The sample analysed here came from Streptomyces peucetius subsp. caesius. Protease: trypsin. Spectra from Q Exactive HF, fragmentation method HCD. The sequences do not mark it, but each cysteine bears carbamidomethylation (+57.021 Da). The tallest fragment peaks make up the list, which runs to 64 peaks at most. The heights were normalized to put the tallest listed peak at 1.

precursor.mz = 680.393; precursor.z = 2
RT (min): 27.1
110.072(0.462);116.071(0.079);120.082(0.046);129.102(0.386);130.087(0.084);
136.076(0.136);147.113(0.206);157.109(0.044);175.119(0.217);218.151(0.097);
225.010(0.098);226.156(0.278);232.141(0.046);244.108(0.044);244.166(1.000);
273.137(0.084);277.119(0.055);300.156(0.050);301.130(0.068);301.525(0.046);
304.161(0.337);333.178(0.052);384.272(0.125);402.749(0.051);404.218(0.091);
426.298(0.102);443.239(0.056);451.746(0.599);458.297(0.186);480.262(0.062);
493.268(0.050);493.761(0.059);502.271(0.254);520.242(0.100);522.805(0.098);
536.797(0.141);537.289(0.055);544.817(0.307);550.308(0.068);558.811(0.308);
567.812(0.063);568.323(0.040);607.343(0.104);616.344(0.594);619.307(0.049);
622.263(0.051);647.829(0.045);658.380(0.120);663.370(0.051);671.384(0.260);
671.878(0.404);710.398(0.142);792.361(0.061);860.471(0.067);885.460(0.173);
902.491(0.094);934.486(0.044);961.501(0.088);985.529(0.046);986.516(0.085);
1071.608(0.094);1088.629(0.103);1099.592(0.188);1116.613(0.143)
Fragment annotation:
244.166  y2
451.746  b7 2+
671.878  prec-NH3 2+
129.102  y1-H2O
558.811  b9 2+
226.156  y2-H2O
671.384  prec-H2O 2+
502.271  b8 2+
147.113  y1
1099.592  b9-NH3
458.297  y4
885.460  b7-NH3
1116.613  b9
536.797  y9-H2O 2+
136.076  imm Y
607.343  b10 2+
426.298  b3
902.491  b7
986.516  b8-NH3
130.087  y1-NH3
550.308  b9-NH3 2+
493.761  b8-NH3 2+
443.239  b7-NH3 2+
537.289  y9-NH3 2+
493.268  b8-H2O 2+
985.529  b8-H2O
934.486  y8
Putative peptide: RLRPYTDTLPK
Confidence: secure, 99%
Mods: none
Theoretical neutral mass: 1358.7670 Da
Bond coverage: 5 of 10
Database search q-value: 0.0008
Protein match: Phosphocholine cytidylyltransferase family protein (OGH68_32805, A0ABY6IFH6)
Organism: Streptomyces peucetius
Precursor neutral mass: 1358.771 Da